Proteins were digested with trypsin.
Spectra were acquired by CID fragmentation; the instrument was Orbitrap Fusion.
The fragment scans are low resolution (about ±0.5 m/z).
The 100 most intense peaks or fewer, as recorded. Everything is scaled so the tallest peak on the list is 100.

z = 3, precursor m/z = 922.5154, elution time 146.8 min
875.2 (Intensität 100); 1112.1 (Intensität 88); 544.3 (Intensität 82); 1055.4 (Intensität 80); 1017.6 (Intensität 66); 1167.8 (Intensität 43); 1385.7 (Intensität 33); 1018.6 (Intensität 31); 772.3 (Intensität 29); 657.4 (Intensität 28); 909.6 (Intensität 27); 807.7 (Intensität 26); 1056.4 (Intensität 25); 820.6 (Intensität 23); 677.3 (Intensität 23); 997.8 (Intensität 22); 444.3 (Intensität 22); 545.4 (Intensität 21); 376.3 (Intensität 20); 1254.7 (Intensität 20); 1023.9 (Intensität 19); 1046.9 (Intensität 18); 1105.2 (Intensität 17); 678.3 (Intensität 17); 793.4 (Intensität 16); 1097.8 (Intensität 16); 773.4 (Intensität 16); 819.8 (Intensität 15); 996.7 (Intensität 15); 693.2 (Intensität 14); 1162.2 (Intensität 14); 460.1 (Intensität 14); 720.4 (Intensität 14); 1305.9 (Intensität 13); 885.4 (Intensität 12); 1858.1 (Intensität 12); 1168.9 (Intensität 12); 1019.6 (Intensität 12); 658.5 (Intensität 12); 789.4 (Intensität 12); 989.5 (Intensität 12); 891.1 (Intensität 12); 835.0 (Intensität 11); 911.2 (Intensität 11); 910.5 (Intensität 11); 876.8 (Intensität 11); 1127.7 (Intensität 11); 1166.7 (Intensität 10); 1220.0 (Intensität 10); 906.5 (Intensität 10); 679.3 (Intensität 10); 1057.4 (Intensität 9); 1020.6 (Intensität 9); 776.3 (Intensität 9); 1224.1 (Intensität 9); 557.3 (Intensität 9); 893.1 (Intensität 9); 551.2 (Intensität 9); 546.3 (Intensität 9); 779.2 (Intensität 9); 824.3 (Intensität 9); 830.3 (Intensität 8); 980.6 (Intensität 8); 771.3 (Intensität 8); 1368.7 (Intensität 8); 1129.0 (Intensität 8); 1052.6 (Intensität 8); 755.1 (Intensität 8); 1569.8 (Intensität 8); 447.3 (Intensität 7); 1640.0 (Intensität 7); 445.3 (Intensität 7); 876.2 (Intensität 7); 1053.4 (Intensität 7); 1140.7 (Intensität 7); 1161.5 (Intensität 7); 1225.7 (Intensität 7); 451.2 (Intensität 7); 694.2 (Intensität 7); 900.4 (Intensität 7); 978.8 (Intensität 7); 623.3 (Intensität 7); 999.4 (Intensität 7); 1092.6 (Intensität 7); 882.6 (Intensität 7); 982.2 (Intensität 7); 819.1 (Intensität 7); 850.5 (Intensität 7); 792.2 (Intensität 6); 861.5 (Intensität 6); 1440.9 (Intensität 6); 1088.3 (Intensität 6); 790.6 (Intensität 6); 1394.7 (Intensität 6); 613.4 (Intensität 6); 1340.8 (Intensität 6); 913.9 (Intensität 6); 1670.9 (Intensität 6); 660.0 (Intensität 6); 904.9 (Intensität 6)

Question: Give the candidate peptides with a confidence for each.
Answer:
- (+229.16)-VDLYSPLPPEVQAAFHDIPAK(+229.16): very high, 99%

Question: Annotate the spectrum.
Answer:
m/z 376.3: y_1
m/z 447.3: y_2
m/z 544.3: y_3
m/z 657.4: y_4
m/z 772.3: y_5
m/z 909.6: y_6
m/z 1127.7: y_8
m/z 875.2: y_14^2
m/z 1023.9: y_17^2
m/z 1105.2: y_18^2
m/z 444.3: b_2
m/z 557.3: b_3
m/z 720.4: b_4
m/z 1017.6: b_7
m/z 1340.8: b_10
m/z 819.8: b_13^2
m/z 997.8: b_16^2
m/z 1055.4: b_17^2
m/z 789.4: b_5-H2O
m/z 445.3: b_2+i
m/z 545.4: y_3+i
m/z 658.5: y_4+i
m/z 773.4: y_5+i
m/z 790.6: b_5-H2O+i
m/z 910.5: y_6+i
m/z 1018.6: b_7+i